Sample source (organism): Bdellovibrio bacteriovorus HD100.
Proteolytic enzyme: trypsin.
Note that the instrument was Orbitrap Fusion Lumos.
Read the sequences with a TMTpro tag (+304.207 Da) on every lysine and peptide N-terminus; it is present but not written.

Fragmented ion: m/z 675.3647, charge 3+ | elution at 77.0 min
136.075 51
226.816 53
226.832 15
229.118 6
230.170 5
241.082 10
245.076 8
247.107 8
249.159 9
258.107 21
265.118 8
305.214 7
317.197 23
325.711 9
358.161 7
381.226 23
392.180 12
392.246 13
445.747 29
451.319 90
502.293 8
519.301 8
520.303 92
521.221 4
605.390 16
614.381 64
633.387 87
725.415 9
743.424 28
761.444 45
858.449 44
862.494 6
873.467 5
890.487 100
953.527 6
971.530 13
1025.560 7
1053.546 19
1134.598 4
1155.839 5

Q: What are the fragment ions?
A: y1 (451.319); y2 (614.381); y3 (743.424); y4 (858.449); y5 (971.530); y6 (1134.598); b1 (392.246); b2 (520.303); b3 (633.387); b4 (761.444); b5 (890.487); b6 (1053.546); y3-H2O (725.415); y5-H2O (953.527); b2-H2O (502.293); b5-NH3 (873.467); a3 (605.390); a5 (862.494); a6 (1025.560); LD internal (229.118); DE internal (245.076); QE internal (258.107); LDE internal (358.161); YLD internal (392.180); EYLD internal (521.221); immonium Y (136.075); cleaved tag (305.214)

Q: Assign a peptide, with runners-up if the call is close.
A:
1. SQIQEYLDEYK - confident, 99%

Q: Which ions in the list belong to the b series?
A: b1, b2, b3, b4, b5 and b6.

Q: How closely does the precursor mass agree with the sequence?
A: The m/z should be 675.3659 in theory, so the error is -1.8 ppm.

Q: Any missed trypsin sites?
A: The peptide contains none.

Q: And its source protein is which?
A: 4-hydroxyphenylpyruvate dioxygenase (Bd3543, Q6MHJ8), residues 224 to 234.